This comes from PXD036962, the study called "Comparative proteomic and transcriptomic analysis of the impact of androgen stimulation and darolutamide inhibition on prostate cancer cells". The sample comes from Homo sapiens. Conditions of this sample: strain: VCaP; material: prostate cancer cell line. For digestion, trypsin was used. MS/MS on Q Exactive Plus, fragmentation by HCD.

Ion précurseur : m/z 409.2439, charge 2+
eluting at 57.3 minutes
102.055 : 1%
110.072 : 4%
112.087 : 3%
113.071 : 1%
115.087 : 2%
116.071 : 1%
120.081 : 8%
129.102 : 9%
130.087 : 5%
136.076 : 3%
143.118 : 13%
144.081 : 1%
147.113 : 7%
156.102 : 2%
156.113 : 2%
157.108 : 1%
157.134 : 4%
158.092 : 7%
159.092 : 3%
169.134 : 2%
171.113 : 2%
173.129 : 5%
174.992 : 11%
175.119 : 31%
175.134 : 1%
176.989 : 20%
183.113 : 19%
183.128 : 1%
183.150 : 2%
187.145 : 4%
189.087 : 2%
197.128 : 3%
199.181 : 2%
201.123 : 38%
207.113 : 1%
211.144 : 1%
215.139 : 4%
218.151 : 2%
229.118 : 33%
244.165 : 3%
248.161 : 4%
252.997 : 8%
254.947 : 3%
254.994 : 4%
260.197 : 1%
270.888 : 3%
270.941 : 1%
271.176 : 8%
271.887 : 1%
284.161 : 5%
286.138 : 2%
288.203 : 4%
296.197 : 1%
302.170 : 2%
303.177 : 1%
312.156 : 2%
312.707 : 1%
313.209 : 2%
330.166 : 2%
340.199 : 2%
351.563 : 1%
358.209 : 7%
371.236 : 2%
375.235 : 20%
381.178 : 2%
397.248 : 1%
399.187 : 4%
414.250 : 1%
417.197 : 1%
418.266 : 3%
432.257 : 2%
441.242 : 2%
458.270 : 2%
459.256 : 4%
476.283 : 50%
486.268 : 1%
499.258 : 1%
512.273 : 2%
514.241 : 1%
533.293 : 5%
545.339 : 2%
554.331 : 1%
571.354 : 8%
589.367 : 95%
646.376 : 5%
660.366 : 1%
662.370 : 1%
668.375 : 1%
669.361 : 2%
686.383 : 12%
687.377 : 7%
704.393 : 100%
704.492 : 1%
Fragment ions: y1 = 175.119, y2 = 288.203, y3 = 375.235, y4 = 476.283, y5 = 589.367, y6 = 704.393, b2 = 229.118, y1-H2O = 157.108, y1-NH3 = 158.092, y2-NH3 = 271.176, y3-NH3 = 358.209, y4-H2O = 458.270, y4-NH3 = 459.256, y5-H2O = 571.354, y6-H2O = 686.383, b5-H2O = 512.273, a2 = 201.123, internal LT-CO = 187.145, internal TS = 189.087, internal LT-H2O = 197.128, internal LT = 215.139, internal LTS-H2O = 284.161, internal LTS = 302.170, internal DLT-H2O = 312.156, internal DLT = 330.166, internal DLTS = 417.197, immonium R-NH3 = 112.087
Potential peptides:
* IDLTSLR | probable
* LDITSIR | unlikely
Calculated monoisotopic mass: 816.4705 Da; Precursor mass error: +3.3 ppm; Bond coverage: 6 of 6; Observed mass: 816.473 Da; Order not shown by the fragments: none